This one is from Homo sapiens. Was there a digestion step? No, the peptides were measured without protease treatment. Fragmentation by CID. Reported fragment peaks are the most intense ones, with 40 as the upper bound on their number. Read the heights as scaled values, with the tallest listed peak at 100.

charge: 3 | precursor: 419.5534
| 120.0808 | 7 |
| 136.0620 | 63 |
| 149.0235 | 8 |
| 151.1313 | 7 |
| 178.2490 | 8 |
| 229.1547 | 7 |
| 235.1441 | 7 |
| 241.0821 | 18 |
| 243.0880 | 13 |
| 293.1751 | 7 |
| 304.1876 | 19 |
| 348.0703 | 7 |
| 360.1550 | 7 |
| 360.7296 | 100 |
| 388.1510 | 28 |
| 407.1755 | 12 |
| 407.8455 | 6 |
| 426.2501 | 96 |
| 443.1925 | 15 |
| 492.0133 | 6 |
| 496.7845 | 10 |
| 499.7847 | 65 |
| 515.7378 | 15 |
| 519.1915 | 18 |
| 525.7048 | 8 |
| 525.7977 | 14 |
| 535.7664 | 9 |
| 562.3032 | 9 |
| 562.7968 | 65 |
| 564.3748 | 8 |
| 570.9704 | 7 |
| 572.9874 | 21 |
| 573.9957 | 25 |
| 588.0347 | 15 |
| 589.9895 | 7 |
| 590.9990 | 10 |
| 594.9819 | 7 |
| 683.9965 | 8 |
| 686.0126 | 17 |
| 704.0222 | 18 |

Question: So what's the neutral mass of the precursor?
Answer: 1255.638 Da, i.e. (m/z − 1.00728) × 3.

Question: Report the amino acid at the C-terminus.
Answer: Leucine or isoleucine [L/I].

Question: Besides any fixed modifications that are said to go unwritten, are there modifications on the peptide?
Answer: No, none to report.

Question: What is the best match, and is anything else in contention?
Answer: EEFMLRRYL
Certainty: 99%
Other possibilities: n/a

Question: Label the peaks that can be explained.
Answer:
304.1876,y4++
360.7296,y5++
426.2501,y6++
499.7847,y7++
241.0821,b2-H2O
388.1510,b3-H2O
519.1915,b4-H2O
120.0808,Imm-F

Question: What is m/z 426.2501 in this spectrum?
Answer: m/z 426.2501 is due to y6++, that is, the last 6 residues (MLRRYL), charge 2+.